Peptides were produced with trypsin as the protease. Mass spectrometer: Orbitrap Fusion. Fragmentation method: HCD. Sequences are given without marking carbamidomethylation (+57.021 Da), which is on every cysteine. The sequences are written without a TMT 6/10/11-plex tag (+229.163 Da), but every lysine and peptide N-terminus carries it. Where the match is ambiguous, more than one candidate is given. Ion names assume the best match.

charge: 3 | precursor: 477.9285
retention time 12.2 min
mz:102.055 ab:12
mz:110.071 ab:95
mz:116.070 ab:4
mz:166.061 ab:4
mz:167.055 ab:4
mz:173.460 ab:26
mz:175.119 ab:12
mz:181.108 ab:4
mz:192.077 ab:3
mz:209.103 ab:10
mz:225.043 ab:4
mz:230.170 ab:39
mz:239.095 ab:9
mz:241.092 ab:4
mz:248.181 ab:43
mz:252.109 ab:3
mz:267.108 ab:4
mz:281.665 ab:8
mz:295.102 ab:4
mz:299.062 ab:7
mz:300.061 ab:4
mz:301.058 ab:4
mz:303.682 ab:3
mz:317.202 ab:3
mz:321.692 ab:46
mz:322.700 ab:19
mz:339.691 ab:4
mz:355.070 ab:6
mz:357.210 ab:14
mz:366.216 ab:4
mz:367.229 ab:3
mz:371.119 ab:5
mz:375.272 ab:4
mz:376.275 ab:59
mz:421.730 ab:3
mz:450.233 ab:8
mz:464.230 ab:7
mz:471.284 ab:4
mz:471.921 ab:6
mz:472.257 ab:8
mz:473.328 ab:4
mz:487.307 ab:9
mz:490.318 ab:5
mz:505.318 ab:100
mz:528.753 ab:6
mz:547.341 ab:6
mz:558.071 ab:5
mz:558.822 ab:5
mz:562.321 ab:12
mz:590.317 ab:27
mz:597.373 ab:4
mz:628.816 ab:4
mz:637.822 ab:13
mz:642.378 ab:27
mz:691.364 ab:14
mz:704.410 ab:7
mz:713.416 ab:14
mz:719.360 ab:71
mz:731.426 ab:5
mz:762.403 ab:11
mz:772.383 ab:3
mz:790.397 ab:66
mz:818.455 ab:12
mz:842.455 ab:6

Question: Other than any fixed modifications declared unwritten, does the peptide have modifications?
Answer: No modifications to list.

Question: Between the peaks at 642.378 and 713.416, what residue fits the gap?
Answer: The spacing comes out at 71.038. That corresponds to alanine (A), residue mass 71.037.

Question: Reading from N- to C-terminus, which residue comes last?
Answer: Lysine [K].

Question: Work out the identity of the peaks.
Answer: 376.275 = y1; 505.318 = y2; 642.378 = y3; 321.692 = y3++; 713.416 = y4; 357.210 = y4++; 842.455 = y5; 421.730 = y5++; 317.202 = b1; 590.317 = b3; 719.360 = b4; 790.397 = b5; 464.230 = b6++; 528.753 = b7++; 487.307 = y2-H2O; 772.383 = b5-H2O; 562.321 = a3; 691.364 = a4; 762.403 = a5; 471.921 = precursor-H2O+++; 181.108 = internal-AH-CO; 209.103 = internal-AH; 267.108 = internal-HE; 102.055 = imm. E; 110.071 = imm. H; 230.170 = intact tag; 472.257 = precursor-H2O+++ isotope

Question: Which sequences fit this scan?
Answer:
#1 SCIEAHEK 99%

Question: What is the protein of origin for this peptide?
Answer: E3 ubiquitin-protein ligase makorin-1 (MKRN1, Q9UHC7), residues 258 to 265.